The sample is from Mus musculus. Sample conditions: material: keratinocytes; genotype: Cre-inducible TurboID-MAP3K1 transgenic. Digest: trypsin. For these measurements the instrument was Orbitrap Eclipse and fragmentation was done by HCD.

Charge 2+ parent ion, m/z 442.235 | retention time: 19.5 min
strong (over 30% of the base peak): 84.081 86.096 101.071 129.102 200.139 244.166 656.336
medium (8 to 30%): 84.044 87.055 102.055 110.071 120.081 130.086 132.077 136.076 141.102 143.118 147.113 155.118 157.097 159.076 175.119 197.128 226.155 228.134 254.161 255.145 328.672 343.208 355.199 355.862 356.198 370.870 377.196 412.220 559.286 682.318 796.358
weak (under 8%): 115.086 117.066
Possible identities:
1) [Carbamidomethyl]-AVPSEAPR [0.70]
2) none of these [0.30]
Labelled peaks:
* 84.044 = imm E-18
* 101.071 = a1
* 102.055 = imm E
* 175.119 = y1
* 200.139 = a2
* 228.134 = b2
* 254.161 = y2-18
* 255.145 = y2-17
* 328.672 = y6^2
* 343.208 = y3
* 412.220 = b4
* 559.286 = y5
* 656.336 = y6